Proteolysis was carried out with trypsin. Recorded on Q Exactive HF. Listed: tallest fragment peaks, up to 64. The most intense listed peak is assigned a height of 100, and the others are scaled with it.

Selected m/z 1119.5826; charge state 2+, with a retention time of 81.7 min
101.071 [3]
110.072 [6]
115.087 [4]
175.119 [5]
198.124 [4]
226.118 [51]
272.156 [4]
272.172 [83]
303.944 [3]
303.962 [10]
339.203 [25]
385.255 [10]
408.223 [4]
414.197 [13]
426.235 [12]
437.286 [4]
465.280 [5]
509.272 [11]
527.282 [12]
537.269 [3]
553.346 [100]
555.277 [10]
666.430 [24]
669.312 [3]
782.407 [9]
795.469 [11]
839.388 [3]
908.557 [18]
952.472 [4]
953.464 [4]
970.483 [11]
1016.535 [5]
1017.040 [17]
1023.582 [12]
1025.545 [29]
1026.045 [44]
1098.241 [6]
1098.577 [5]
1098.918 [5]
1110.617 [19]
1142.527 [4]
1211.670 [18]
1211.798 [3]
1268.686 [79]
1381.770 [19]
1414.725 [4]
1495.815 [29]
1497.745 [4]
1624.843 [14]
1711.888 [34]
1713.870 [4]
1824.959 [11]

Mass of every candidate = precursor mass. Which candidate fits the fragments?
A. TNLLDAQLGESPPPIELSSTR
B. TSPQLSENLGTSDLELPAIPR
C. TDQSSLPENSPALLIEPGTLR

Best fit: B
The number of matched b and y ions is 1 for A, 20 for B and 1 for C.

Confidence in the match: near certain
Explained peaks:
- y5, 553.346
- y2, 272.172
- y12, 1268.686
- PQ internal, 226.118
- y19^2 isotope, 1026.045
- y16, 1711.888
- y19^2, 1025.545
- y14, 1495.815
- PQL internal, 339.203
- y6, 666.430
- y10, 1110.617
- y13, 1381.770
- y8, 908.557
- y11, 1211.670
- y19-NH3^2, 1017.040
- y15, 1624.843
- b4, 414.197
- SPQL internal, 426.235
- y9, 1023.582
- b5, 527.282
- b9, 970.483
- y7, 795.469
- b5-H2O, 509.272
- y17, 1824.959
- y3, 385.255
- PQLSE internal, 555.277
- y1, 175.119
- y19-H2O^2, 1016.535
- b9-H2O, 952.472
- PQ-CO internal, 198.124
- b9-NH3, 953.464
- b8-H2O, 839.388
- Q immonium, 101.071